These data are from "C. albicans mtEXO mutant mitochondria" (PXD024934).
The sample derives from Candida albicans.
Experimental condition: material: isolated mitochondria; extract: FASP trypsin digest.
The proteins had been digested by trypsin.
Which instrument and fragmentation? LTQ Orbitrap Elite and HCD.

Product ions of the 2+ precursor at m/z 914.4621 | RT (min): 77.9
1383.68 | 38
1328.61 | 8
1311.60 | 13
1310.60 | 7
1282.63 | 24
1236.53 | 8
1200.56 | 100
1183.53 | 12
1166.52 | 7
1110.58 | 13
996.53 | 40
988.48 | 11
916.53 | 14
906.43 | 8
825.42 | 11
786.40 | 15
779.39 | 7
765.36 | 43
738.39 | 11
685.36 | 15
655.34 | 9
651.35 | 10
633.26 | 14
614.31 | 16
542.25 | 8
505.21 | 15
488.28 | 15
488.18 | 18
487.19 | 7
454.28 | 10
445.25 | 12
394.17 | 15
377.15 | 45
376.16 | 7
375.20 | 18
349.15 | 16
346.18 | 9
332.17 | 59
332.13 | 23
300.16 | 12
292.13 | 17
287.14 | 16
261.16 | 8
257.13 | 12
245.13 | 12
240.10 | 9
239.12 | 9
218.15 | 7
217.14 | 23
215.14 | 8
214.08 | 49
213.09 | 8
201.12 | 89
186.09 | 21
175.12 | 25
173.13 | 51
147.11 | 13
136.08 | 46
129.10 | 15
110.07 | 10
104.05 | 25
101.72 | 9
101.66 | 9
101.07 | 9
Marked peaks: 147.11 (y1), 218.15 (y2), 454.28 (y4), 614.31 (y5), 786.40 (y7), 996.53 (y9), 1110.58 (y10), 1282.63 (y12), 1383.68 (y13), 201.12 (b2), 332.17 (b3), 445.25 (b4), 129.10 (y1-H2O), 173.13 (a2), 346.18 (internal MIT), 104.05 (imm. M), 110.07 (imm. H)
Match: SIMITGDNPLTAC[+57.0215]HVAK
P(correct): 0.99
Other candidates: none
Modifications: carbamidomethylation on C13 | Chemical formula: C77H130N22O25S2 | Calculated monoisotopic mass: 1826.9019 Da | Mass error: +4.2 ppm | Share of listed intensity explained: 36% | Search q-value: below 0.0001